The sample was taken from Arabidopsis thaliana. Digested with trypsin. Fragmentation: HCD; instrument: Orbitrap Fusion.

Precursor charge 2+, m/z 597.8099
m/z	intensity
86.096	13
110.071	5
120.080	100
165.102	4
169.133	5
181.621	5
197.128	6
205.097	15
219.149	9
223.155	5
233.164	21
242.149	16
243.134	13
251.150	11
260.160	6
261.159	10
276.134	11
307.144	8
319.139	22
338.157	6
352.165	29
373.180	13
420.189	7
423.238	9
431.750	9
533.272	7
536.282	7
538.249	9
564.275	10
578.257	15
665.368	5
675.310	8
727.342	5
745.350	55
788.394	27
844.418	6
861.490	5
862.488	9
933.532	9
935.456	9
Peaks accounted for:
260.16	y(2)
251.15	b(2)
578.26	b(5)
675.31	b(6)
338.16	b(6)²⁺
788.39	b(7)
935.46	b(8)
242.15	y(2)-H2O
243.13	y(2)-NH3
223.16	a(2)
538.25	internal-PDDPL
86.10	imm(L/I)
110.07	imm(H)
120.08	imm(F)
Candidate peptides:
1) HLPDDPLFQL (prob. 0.99)
Mods: none
Chemical formula: C56H83N13O16
Precursor mass error: -2.4 ppm
Bonds covered: 5 of 9
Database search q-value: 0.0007
Precursor neutral mass: 1193.605 Da
Order not fixed by the main ion series: H1-L2, P3-D5, Q9-L10